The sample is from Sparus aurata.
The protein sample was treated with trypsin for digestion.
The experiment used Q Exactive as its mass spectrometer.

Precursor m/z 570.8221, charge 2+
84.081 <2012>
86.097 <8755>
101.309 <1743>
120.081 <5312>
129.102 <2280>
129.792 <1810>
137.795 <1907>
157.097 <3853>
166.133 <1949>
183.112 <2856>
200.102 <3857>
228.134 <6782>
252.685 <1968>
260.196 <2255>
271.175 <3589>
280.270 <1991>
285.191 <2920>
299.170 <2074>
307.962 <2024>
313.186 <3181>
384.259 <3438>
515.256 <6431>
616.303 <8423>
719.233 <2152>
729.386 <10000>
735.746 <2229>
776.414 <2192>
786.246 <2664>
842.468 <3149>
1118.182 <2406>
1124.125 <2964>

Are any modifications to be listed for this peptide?
No, none.

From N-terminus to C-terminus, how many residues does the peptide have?
The peptide is 11 residues long.

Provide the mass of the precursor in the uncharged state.
The value is 1139.630 Da, the product of (m/z − 1.00728) and 2.

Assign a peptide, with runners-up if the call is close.
VGAALLTPENR (high, 99%)

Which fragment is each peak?
729.386: y6
86.097: imm. L/I
616.303: y5
228.134: b3
515.256: y4
200.102: GAA internal
157.097: b2
271.175: a4
313.186: GAAL internal
842.468: y7
129.102: a2
299.170: b4

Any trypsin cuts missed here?
Missed cleavages: none.

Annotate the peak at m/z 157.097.
The peak at m/z 157.097 belongs to b2, i.e. the first 2 residues (VG), charge 1+.

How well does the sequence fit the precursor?
m/z calculated: 570.8222. Resulting error: -0.2 ppm.

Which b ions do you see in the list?
b2, b3 and b4.